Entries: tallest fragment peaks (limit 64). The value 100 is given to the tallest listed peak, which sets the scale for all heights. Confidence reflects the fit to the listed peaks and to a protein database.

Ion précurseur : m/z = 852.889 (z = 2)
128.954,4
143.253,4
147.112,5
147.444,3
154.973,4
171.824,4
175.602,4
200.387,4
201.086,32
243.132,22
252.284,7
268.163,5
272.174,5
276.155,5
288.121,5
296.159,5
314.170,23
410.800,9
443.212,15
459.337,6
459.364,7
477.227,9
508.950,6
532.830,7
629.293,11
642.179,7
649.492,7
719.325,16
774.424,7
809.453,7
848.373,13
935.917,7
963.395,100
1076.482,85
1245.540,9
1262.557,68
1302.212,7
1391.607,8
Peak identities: 147.112 -> y1+, 276.155 -> y2+, 477.227 -> y4+, 719.325 -> y6+, 848.373 -> y7+, 963.395 -> y8+, 1076.482 -> y9+, 1262.557 -> y10+, 1391.607 -> y11+, 201.086 -> b2+, 314.170 -> b3+, 443.212 -> b4+, 629.293 -> b5+, 1245.540 -> y10-NH3+, 296.159 -> b3-H2O+, 243.132 -> int. LE
ID: EALEWLDENQNSEK
ID confidence: very strong, 99%
Other candidates: -
PTMs: none | Molecular formula: C72H109N19O29 | Theoretical neutral mass: 1703.7639 Da | Intensity explained: 77% | Cleavages seen: 10 of 13

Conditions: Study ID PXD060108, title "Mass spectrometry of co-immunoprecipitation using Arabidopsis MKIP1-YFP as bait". Sample organism: Arabidopsis thaliana. Sample details: strain: Col-0; extract: anti-YFP co-immunoprecipitate. The protease here was trypsin. MS used: Q Exactive. Fragment peaks have been charge-reduced to 1+ wherever their charge could be determined.